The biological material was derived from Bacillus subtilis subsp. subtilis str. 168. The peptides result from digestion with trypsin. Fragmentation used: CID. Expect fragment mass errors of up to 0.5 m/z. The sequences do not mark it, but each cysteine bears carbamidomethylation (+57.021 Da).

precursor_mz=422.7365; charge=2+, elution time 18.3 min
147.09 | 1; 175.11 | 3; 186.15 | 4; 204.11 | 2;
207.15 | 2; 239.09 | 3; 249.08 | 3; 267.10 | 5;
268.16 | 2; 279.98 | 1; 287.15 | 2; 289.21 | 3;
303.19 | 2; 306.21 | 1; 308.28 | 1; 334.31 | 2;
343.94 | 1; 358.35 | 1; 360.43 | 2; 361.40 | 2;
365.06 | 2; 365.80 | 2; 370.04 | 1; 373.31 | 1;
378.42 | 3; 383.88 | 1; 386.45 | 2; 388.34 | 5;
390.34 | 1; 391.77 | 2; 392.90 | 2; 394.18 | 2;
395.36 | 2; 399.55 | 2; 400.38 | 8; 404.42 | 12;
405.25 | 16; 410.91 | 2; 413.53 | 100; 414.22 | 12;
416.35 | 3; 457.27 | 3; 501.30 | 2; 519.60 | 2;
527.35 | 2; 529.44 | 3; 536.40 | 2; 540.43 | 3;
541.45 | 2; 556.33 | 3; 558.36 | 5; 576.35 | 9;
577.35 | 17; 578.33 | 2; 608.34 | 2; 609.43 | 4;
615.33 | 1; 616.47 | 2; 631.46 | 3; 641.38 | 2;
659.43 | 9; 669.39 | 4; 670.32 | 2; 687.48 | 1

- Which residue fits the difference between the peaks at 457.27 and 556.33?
  The residue matching the gap of 99.06 is valine (V), residue mass 99.07.

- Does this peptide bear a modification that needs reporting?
  Negative.

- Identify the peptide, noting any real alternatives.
  GQTGLVGGR
Probability: 0.99
Could also be: -

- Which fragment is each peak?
  175.11: y1, 186.15: b2, 289.21: y3, 388.34: y4, 413.53: precursor-18^2+, 457.27: b5, 556.33: b6, 558.36: y6, 641.38: y7-18, 659.43: y7

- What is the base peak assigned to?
  The peak at m/z 413.53 comes from precursor-18^2+, that is, the whole peptide after loss of water.

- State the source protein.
  Corrinoid adenosyltransferase (yvqK, O34899), residues 11 to 19.